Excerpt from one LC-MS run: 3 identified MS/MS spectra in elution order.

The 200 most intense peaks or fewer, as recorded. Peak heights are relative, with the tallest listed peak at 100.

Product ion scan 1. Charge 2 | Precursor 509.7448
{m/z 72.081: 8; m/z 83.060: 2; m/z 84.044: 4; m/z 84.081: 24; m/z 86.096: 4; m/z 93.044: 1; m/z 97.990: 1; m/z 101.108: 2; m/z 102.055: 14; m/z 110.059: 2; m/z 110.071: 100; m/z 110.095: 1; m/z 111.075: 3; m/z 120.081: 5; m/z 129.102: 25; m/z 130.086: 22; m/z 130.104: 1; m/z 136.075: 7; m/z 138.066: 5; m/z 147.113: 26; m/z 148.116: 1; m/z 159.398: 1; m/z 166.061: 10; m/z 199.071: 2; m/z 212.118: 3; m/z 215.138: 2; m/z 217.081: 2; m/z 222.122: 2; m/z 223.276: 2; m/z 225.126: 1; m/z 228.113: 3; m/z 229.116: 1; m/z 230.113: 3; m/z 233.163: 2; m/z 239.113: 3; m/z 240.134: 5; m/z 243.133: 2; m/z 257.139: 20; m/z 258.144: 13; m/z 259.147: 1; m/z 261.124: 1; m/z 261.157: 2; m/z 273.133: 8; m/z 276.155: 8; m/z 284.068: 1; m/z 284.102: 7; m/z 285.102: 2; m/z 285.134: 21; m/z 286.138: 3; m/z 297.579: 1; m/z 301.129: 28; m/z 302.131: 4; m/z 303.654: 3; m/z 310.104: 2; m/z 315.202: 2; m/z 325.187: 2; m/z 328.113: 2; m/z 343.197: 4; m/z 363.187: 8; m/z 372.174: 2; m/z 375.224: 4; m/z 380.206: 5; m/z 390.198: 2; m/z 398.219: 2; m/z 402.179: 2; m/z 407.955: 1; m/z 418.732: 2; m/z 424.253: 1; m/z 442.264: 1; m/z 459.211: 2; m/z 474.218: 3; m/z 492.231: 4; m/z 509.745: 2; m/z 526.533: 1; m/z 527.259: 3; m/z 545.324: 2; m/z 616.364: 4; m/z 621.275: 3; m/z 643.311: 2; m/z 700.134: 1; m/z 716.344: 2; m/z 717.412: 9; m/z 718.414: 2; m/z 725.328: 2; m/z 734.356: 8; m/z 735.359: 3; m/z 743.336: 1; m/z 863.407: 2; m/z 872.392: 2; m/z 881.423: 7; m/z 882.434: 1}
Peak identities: y1 147.113; y2 276.155; y3 363.187; y4 492.231; y5 621.275; y6 734.356; y7 881.423; b2 285.134; b3 398.219; b4 527.259; b6 743.336; b6++ 372.174; y1-H2O 129.102; y1-NH3 130.086; y2-H2O 258.144; y4-H2O 474.218; y6-H2O 716.344; y7-H2O 863.407; b3-H2O 380.206; b6-H2O 725.328; a2 257.139; precursor++ 509.745; int(ES-H2O) 199.071; int(LE-CO) 215.138; int(ES) 217.081; int(LE-H2O) 225.126; int(LE) 243.133; int(LEES) 459.211; imm. E-H2O 84.044; imm. K-NH3 84.081; imm. L/I 86.096; imm. K 101.108; imm. E 102.055; imm. H 110.071; imm. F 120.081; imm. H iso1 111.075; y1-H2O iso1 130.104; y1 iso1 148.116; y2-H2O iso1 259.147; b2 iso1 286.138; y6 iso1 735.359; y7 iso1 882.434
ID: HFLEESEK, probability 99%
Calculated mass: 1017.4767 Da | Residues whose order the peaks leave open: none

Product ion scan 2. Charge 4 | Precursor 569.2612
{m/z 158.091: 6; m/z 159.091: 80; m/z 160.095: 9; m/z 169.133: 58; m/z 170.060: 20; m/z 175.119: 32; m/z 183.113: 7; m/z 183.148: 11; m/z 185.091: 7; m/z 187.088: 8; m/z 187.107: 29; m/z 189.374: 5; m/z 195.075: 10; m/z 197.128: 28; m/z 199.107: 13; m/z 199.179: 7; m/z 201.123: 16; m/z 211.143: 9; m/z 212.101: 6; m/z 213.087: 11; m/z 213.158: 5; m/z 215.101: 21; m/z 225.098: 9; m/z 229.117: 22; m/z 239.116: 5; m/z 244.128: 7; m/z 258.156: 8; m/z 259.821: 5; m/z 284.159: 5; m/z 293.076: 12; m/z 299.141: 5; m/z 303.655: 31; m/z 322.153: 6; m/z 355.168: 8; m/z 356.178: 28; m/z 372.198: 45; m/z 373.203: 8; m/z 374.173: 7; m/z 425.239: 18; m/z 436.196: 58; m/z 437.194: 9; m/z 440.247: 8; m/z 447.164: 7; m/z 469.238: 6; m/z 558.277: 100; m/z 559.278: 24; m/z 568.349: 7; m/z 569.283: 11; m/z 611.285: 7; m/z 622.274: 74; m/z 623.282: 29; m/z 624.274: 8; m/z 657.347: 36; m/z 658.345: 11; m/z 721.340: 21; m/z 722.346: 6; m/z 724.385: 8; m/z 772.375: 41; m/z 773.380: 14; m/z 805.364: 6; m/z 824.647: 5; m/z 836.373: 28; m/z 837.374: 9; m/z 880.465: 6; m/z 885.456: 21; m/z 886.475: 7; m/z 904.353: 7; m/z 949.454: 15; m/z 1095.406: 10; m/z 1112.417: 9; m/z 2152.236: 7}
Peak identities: y1 175.119; y2 322.153; y3 436.196; y4 622.274; y5 721.340; y6 836.373; y7 949.454; b2 212.101; y1-NH3 158.091; y2-CH4SO 258.156; y3-CH4SO 372.198; y4-CH4SO 558.277; y5-CH4SO 657.347; y6-CH4SO 772.375; y7-CH4SO 885.456; b2-NH3 195.075; b10-NH3 1112.417; int(DPVL) 425.239; int(KDPV) 440.247; imm. W 159.091; imm. W iso1 160.095; y3-CH4SO iso1 373.203; y4-CH4SO iso1 559.278; y4 iso1 623.282; y5-CH4SO iso1 658.345; y5 iso1 722.346; y6-CH4SO iso1 773.380; y6 iso1 837.374
ID: NPDSHGYDKDPVLDVWNM(+15.99)R, probability 90%
Calculated mass: 2273.0171 Da | Residues whose order the peaks leave open: N1-P2, D3-V12

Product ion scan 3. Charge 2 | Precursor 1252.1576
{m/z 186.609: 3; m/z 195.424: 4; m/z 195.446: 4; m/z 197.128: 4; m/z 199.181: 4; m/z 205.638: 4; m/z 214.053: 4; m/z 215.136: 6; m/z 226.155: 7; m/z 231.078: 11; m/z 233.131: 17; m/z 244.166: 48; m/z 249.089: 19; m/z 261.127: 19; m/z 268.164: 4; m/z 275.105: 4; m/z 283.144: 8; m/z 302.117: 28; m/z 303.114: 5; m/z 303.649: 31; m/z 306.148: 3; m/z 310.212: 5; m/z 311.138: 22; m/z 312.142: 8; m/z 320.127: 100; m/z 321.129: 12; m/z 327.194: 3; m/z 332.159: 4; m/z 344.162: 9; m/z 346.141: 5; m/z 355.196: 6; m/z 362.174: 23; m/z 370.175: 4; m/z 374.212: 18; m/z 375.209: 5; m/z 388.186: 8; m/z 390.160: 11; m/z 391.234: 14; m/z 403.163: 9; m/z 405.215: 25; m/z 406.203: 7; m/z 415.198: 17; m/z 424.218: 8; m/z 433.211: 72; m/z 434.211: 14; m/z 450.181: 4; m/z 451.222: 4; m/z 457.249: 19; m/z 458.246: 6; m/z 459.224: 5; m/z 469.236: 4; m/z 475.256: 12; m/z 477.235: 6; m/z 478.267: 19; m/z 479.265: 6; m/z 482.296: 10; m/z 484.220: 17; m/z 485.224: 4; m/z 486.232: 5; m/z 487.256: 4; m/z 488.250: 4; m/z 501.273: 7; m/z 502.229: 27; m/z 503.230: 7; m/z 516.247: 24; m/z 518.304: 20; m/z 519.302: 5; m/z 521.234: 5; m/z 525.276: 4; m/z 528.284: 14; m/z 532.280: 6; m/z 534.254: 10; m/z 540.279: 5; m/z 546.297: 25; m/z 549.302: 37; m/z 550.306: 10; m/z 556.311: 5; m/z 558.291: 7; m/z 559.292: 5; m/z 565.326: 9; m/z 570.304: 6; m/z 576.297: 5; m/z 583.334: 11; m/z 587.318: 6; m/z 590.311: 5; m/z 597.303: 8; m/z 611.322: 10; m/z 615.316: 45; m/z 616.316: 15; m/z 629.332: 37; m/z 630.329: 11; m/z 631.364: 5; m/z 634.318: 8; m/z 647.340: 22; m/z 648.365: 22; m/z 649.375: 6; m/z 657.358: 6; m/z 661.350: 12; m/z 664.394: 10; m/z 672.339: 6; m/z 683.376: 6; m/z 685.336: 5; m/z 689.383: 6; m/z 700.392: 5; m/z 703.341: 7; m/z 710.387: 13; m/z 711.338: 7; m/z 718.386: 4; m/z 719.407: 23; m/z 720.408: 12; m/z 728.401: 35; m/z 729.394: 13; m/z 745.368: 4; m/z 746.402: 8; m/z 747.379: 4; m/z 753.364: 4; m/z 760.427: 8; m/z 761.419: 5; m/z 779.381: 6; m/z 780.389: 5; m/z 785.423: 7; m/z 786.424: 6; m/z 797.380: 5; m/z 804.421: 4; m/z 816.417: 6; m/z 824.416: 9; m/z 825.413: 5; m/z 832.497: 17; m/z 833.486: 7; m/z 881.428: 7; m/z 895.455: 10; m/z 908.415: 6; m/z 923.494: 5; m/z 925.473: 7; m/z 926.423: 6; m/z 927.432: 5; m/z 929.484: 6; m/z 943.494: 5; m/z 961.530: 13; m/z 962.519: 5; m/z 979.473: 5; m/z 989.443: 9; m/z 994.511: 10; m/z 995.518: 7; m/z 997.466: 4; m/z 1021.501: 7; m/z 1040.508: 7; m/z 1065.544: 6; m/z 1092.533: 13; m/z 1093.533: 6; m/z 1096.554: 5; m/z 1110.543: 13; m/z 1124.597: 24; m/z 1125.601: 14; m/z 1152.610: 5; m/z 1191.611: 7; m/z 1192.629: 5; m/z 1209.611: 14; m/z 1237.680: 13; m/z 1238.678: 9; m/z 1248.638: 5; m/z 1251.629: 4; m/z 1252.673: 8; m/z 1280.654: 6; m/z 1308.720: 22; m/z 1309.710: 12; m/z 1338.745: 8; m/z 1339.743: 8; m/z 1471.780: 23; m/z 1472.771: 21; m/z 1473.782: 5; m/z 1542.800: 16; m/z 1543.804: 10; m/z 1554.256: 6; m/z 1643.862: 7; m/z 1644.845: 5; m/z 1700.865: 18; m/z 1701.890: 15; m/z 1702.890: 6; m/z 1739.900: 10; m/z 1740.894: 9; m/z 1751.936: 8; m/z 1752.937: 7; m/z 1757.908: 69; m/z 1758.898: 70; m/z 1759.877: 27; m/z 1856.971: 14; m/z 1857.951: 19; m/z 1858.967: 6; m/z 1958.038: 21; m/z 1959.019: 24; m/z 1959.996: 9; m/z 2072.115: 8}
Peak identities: y2 244.166; y3 391.234; y4 478.267; y5 549.302; y6 648.365; y7 719.407; y8 832.497; y9 961.530; y10 1124.597; y11 1237.680; y12 1308.720; y13 1471.780; y15 1643.862; y17 1757.908; y18 1856.971; y19 1958.038; b3 320.127; b4 433.211; b5 546.297; b6 647.340; b7 746.402; b15 1542.800; y2-H2O 226.155; y3-NH3 374.212; y5-NH3 532.280; y17-H2O 1739.900; b3-H2O 302.117; b4-H2O 415.198; b5-CH4SO 482.296; b5-H2O 528.284; b6-H2O 629.332; b7-H2O 728.401; b8-H2O 785.423; b10-H2O 943.494; b13-H2O 1248.638; a4 405.215; a5 518.304; int(LT-H2O) 197.128; int(LT) 215.136; int(TM(+15.99)-H2O) 231.078; int(M(+15.99)I-CO) 233.131; int(TM(+15.99)) 249.089; int(M(+15.99)I) 261.127; int(SFP) 332.159; int(TM(+15.99)I-H2O) 344.162; int(TM(+15.99)I) 362.174; int(TM(+15.99)IL) 475.256; int(AIYE) 477.235; b3 iso1 321.129; b4 iso1 434.211; a5 iso1 519.302; y5 iso1 550.306; y6 iso1 649.375; y7 iso1 720.408; b8-H2O iso1 786.424; y10 iso1 1125.601; y11 iso1 1238.678; y13 iso1 1472.771; y13 iso2 1473.782; b15 iso1 1543.804; y17-H2O iso1 1740.894; y17 iso1 1758.898
ID: ATM(+15.99)ILTVGGTAYAIYELAVASFPK, probability 99%
Calculated mass: 2502.3080 Da | Residues whose order the peaks leave open: A1-M3, T10-A11, P23-K24

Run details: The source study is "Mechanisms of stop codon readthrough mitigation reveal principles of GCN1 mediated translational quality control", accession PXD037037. The study covers Caenorhabditis elegans and Homo sapiens. The peptides result from digestion with trypsin. The peptide ions were fragmented by HCD; the mass spectrometer was Q Exactive HF.